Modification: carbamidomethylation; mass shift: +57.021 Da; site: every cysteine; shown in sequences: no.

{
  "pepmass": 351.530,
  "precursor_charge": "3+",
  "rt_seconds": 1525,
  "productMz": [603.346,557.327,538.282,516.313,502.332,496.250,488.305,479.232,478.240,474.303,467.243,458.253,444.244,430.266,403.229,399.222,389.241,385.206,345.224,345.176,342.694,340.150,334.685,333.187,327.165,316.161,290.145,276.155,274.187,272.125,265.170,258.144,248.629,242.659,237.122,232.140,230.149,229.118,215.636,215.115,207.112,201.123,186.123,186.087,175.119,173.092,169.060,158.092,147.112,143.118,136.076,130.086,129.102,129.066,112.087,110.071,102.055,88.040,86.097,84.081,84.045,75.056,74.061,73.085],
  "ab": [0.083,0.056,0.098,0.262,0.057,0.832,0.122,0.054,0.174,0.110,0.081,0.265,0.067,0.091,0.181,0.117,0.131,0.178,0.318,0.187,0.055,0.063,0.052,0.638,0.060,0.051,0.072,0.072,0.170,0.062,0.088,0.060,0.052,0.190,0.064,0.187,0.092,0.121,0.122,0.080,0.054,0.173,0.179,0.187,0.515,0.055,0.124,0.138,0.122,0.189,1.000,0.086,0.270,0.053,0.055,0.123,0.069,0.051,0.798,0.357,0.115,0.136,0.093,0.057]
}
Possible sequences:
#1 TKDIVYTGR, high
Chemical formula: C46H77N13O15
Calculated monoisotopic mass: 1051.5662 Da
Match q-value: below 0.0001
Organism: Amycolatopsis mediterranei
Precursor neutral mass: 1051.568 Da
Fragment annotation: {"y1": 175.119, "y2": 232.140, "y3": 333.187, "y4": 496.250, "y4(2+)": 248.629, "b2": 230.149, "b3": 345.176, "b3(2+)": 173.092, "b5": 557.327, "y1-NH3": 158.092, "y2-NH3": 215.115, "y3-NH3": 316.161, "y4-H2O": 478.240, "b3-H2O": 327.165, "a1": 74.061, "int. DI-CO": 201.123, "int. DI": 229.118, "imm(K-NH3)": 84.081, "imm(L/I)": 86.097, "imm(D)": 88.040, "imm(R-NH3)": 112.087, "imm(Y)": 136.076}

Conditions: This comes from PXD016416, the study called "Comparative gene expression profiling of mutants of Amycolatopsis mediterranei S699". The sample comes from Amycolatopsis mediterranei S699. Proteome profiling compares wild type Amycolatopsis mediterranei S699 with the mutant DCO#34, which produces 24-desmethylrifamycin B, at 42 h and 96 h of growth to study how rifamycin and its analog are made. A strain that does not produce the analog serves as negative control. Recorded for this sample: material: cells. The proteins were cleaved with trypsin. Instrument = Q Exactive.